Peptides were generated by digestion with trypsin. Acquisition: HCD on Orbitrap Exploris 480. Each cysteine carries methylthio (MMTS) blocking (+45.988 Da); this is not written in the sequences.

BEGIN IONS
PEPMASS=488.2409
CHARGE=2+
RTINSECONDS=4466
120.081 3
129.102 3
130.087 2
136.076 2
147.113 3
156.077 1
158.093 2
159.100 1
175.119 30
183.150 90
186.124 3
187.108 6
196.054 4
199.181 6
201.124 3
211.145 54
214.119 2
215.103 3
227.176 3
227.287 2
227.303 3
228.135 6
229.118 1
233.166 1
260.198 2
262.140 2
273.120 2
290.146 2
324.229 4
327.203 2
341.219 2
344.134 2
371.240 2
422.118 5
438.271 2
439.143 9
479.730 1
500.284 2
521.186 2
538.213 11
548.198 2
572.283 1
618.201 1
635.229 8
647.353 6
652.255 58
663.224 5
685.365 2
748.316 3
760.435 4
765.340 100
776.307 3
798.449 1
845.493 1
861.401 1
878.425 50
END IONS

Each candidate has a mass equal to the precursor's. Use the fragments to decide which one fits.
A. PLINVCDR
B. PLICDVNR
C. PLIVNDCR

Option A, PLINVCDR. Matched b and y ions by option: 10 for A, 6 for B and 7 for C.

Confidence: confident
Annotation: {"y1": 175.119, "y2": 290.146, "y3": 439.143, "y4": 538.213, "y5": 652.255, "y6": 765.340, "y7": 878.425, "b2": 211.145, "b3": 324.229, "b4": 438.271, "y1-NH3": 158.093, "y2-NH3": 273.120, "y3-NH3": 422.118, "y4-NH3": 521.186, "y5-NH3": 635.229, "y6-NH3": 748.316, "y7-NH3": 861.401, "a2": 183.150, "prec-NH3 2+": 479.730, "int(NV-CO)": 186.124, "int(LI-CO)": 199.181, "int(NV)": 214.119, "int(LI)": 227.176, "int(IN)": 228.135, "int(INV)": 327.203, "int(LIN)": 341.219}